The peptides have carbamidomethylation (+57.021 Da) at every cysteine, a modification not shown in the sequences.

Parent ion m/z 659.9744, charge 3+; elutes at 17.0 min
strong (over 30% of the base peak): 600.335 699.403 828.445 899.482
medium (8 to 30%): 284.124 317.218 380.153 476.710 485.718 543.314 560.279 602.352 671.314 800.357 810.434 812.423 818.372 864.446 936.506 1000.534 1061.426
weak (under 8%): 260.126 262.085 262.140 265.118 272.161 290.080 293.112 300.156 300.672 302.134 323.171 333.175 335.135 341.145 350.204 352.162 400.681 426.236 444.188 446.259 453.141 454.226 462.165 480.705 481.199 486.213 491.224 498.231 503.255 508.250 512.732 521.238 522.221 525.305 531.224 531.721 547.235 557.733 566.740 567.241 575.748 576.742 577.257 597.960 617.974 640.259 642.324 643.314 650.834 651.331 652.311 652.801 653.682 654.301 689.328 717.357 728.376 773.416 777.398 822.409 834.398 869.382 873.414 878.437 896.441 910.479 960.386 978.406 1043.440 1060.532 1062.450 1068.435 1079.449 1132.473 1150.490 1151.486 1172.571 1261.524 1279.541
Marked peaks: int. CT 262.085; int. YE-CO 265.118; y5++ 272.161; b3 284.124; int. EC 290.080; int. YE 293.112; int. AEV 300.156; y6++ 300.672; int. TAE 302.134; y3 317.218; int. GPEG 341.145; y7++ 350.204; b4-H2O 380.153; b7-H2O++ 400.681; y4 446.259; int. YEC 453.141; int. ECTA 462.165; b8-H2O++ 480.705; b8-NH3++ 481.199; b5-H2O 508.250; y5-H2O 525.305; b9-H2O++ 531.224; b9-NH3++ 531.721; y5 543.314; b10-H2O++ 566.740; b10-NH3++ 567.241; b10++ 575.748; y16+++ 597.960; y6 600.335; b11++ 640.259; precursor-NH3+++ 654.301; b6-H2O 671.314; b6 689.328; y7 699.403; b7-H2O 800.357; y8-H2O 810.434; b7 818.372; y8 828.445; y16++ 896.441; y9 899.482; b8-H2O 960.386; b8 978.406; y10 1000.534; b9-H2O 1061.426; b9 1079.449; b10-H2O 1132.473; b10 1150.490; b10 M+1 1151.486; b11-H2O 1261.524; b11 1279.541
Possible identities:
1) EGPNKYECTAEVGPEGIK (0.90)
Formula: C84H132N22O31S | Calculated mass: 1976.9150 Da | Backbone bonds with an ion: 12 of 17 | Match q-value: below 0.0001 | From protein: DUF2914 domain-containing protein (MXAN_0703, Q1DEF2) | Protein positions: 69-86 | Protein's organism: Myxococcus xanthus | Stretches of unproven order: E1-G2, N4-Y6, G16-K18

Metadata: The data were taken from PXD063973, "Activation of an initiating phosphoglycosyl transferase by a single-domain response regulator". The sample under study is from Myxococcus xanthus DK 1622. Experimental condition: strain: DK1622 background; material: cells. Proteolytic enzyme: trypsin. The mass spectrometer used was Orbitrap Exploris 480, with HCD as the fragmentation method.